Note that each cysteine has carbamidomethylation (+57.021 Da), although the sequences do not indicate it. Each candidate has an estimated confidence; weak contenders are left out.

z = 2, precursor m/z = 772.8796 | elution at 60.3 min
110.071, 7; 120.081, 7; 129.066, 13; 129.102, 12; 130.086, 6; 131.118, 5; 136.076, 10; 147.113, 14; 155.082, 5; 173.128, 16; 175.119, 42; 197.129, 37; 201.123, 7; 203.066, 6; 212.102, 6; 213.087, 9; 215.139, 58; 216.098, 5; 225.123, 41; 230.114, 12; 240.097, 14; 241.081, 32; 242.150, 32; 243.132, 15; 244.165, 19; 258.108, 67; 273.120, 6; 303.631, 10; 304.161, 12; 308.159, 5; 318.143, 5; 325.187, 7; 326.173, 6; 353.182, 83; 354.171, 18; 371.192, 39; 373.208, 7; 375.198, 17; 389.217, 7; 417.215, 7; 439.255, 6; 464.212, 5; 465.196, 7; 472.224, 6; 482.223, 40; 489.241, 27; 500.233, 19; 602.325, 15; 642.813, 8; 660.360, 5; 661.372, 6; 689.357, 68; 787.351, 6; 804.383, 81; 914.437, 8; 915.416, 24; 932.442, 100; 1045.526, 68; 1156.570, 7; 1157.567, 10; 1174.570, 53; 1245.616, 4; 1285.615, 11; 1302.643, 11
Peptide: ELQELQDSLNAER (99%)
Formula: C63H105N19O26 | Monoisotopic mass: 1543.7478 Da | Precursor error: -2.0 ppm | Intensity explained: 74% | Neutral mass: 1543.745 Da | Stretches of unproven order: E1-L2
Identified fragments:
175.119 y_1
304.161 y_2
375.198 y_3
489.241 y_4
602.325 y_5
689.357 y_6
804.383 y_7
932.442 y_8
1045.526 y_9
1174.570 y_10
243.132 b_2
371.192 b_3
500.233 b_4
787.351 y_7-NH3
914.437 y_8-H2O
915.416 y_8-NH3
642.813 y_11-H2O 2+
225.123 b_2-H2O
353.182 b_3-H2O
482.223 b_4-H2O
215.139 a_2
173.128 int(SL-CO)
201.123 int(SL)
203.066 int(DS)
230.114 int(QE-CO)
240.097 int(QE-H2O)
242.150 int(LQ)
258.108 int(QE)

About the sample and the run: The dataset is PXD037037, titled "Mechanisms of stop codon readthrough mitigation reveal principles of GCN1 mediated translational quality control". The study's record names Caenorhabditis elegans and Homo sapiens. enzyme=trypsin. Instrument: Q Exactive HF, HCD.